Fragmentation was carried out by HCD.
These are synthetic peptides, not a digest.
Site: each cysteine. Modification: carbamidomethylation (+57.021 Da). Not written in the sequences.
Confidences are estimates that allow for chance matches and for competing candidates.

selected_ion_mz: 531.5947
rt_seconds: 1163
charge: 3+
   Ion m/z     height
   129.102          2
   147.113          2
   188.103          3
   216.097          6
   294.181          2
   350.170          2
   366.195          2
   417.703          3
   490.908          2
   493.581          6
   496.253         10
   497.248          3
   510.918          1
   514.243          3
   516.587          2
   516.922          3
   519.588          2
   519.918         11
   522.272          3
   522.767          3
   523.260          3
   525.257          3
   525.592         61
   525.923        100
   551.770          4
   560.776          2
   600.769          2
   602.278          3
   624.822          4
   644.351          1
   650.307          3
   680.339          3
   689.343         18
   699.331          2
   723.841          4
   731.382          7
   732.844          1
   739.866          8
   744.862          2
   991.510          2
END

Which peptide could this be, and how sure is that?
NTEKEPYSNHVFK [0.99]

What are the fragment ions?
129.102 (y(1)-H2O), 147.113 (y(1)), 188.103 (a(2)), 216.097 (b(2)), 294.181 (y(2)), 350.170 (b(6) 2+), 366.195 (y(6) 2+), 493.581 (y(12) 3+), 496.253 (y(8) 2+), 525.592 (p-H2O 3+), 525.923 (p-NH3 3+), 551.770 (y(9)-H2O 2+), 560.776 (y(9) 2+), 600.769 (b(10) 2+), 602.278 (b(5)), 624.822 (y(10) 2+), 644.351 (y(5)), 650.307 (b(11) 2+), 680.339 (y(11)-H2O 2+), 689.343 (y(11) 2+), 699.331 (b(6)), 723.841 (b(12) 2+), 731.382 (y(6)), 739.866 (y(12) 2+)